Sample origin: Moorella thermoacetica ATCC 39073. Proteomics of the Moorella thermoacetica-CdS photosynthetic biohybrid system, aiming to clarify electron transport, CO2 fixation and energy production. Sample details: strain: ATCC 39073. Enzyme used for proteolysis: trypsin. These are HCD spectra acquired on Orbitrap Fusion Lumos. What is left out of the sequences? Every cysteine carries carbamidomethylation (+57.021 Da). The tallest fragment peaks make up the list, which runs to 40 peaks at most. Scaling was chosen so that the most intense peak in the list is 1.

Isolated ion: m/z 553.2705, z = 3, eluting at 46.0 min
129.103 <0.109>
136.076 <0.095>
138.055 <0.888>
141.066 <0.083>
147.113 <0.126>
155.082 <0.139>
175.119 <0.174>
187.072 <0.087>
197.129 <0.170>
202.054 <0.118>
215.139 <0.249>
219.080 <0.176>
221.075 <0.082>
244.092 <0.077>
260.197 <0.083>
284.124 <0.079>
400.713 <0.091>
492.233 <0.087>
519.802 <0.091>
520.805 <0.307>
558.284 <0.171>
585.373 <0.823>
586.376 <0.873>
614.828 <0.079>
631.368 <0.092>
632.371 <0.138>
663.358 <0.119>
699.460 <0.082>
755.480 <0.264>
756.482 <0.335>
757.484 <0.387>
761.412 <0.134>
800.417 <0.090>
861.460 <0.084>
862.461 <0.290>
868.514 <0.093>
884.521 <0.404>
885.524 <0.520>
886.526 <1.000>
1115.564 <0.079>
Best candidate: ADDQIDSLHNQVFR
How sure: fairly high
Mods: none
Explained intensity: 10%
Bond coverage: 6 of 13
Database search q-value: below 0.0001
Protein match: Phosphate-specific transport system accessory protein PhoU (Moth_0115, Q2RM85)
Taxon: Moorella thermoacetica
Precursor neutral mass: 1656.790 Da
Stretches of unproven order: A1-D2, D3-Q4, D6-L8, N10-F13
Fragment assignments:
  175.119 y1 +R
  663.358 y5
  800.417 y6 +H
  400.713 y6^2
  1115.564 y9 +DSL
  558.284 y9^2
  614.828 y10^2 +I
  187.072 b2 +AD